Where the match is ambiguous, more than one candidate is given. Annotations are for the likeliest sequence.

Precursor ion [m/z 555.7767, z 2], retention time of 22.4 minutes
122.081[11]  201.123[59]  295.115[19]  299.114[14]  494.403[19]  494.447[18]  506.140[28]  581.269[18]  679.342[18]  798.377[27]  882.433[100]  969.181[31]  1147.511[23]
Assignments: {"581.269": "y4", "882.433": "y7", "201.123": "a2"}
Proposed peptide: DISTIENYR
Confidence in the match: 90%
Modified residues: none; Theoretical neutral mass: 1109.5353 Da; Error: +3.2 ppm; Cleavages seen: 2 of 8; Species: Spironucleus salmonicida

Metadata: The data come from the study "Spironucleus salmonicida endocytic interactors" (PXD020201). The sample was prepared from Spironucleus salmonicida. Sample conditions: extract: native anti-HA co-immunoprecipitation eluate. The proteins underwent trypsin digestion. Acquired on Orbitrap Fusion Lumos.